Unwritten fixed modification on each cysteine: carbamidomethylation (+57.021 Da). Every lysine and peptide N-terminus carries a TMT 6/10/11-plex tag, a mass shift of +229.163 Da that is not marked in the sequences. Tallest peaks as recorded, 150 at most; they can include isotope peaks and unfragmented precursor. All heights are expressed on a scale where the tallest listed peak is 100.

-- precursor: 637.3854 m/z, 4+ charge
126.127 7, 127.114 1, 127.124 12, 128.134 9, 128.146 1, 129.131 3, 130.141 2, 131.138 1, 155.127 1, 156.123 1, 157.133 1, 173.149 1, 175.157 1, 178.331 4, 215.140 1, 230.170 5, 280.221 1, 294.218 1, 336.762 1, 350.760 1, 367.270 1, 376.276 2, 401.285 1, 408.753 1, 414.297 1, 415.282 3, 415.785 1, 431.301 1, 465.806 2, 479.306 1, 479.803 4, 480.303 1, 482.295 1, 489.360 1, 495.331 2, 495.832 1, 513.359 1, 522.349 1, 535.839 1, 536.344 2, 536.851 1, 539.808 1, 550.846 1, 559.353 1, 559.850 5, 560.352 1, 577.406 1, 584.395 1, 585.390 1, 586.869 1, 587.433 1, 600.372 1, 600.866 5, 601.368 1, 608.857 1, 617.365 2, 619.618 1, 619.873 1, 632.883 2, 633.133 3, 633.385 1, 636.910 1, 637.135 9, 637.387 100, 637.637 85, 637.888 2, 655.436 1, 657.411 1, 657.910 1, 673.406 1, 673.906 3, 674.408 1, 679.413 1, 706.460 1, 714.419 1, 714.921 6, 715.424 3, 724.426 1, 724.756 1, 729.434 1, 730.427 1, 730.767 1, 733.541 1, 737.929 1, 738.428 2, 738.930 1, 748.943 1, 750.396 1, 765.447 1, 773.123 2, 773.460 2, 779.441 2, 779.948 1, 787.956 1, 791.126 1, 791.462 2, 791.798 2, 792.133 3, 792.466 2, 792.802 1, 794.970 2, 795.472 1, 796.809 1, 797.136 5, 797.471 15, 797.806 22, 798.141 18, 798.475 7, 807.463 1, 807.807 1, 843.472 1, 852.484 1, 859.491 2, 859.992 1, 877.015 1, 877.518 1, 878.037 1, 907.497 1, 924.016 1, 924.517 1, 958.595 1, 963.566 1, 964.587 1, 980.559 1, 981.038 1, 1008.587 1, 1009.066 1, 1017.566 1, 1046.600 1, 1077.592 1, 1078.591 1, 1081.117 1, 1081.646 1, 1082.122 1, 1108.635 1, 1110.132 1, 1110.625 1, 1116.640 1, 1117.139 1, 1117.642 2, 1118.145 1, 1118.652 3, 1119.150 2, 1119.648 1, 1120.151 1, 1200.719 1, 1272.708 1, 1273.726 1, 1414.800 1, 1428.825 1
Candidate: KLEELELDEQQKK
Confidence: near certain, 99%
PTMs: only the fixed ones; Calculated mass: 2545.5138 Da; Precursor mass error: -0.5 ppm; Explained intensity: 68%; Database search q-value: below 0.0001; Protein's organism: Homo sapiens; Neutral mass: 2545.512 Da; Order not fixed by the main ion series: none
Fragment annotation:
- 376.28: y1
- 733.54: y2
- 367.27: y2 2+
- 431.30: y3 2+
- 495.33: y4 2+
- 559.85: y5 2+
- 617.37: y6 2+
- 673.91: y7 2+
- 738.43: y8 2+
- 794.97: y9 2+
- 859.49: y10 2+
- 924.02: y11 2+
- 980.56: y12 2+
- 587.43: b1
- 294.22: b1 2+
- 350.76: b2 2+
- 415.28: b3 2+
- 958.60: b4
- 479.80: b4 2+
- 536.34: b5 2+
- 1200.72: b6
- 600.87: b6 2+
- 657.41: b7 2+
- 1428.83: b8
- 714.92: b8 2+
- 779.44: b9 2+
- 843.47: b10 2+
- 907.50: b11 2+
- 724.43: b12 3+
- 550.85: y5-H2O 2+
- 608.86: y6-NH3 2+
- 632.88: p-H2O 4+
- 633.13: p-NH3 4+
- 637.39: p 4+
- 230.17: whole tag
- 126.13: reporter
- 127.12: reporter
- 128.13: reporter
- 129.13: reporter
- 130.14: reporter
- 131.14: reporter
- 415.79: b3 2+ 13C
- 480.30: b4 2+ 13C
- 495.83: y4 2+ 13C
- 560.35: y5 2+ 13C
- 601.37: b6 2+ 13C
- 633.39: p-NH3 4+ 13C
- 637.64: p 4+ 13C
- 637.89: p 4+ 13C2
- 657.91: b7 2+ 13C
- 674.41: y7 2+ 13C
- 715.42: b8 2+ 13C
- 724.76: b12 3+ 13C
- 738.93: y8 2+ 13C
- 779.95: b9 2+ 13C
- 795.47: y9 2+ 13C
- 859.99: y10 2+ 13C
- 924.52: y11 2+ 13C

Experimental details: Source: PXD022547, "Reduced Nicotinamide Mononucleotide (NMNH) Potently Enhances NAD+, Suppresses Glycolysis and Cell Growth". The sample material stems from Homo sapiens. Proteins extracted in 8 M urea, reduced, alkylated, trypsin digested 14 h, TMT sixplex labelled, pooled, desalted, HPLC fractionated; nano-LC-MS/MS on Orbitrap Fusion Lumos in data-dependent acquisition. Proteins were proteolysed with trypsin. The measurements used Orbitrap Fusion Lumos as the mass spectrometer and HCD for fragmentation.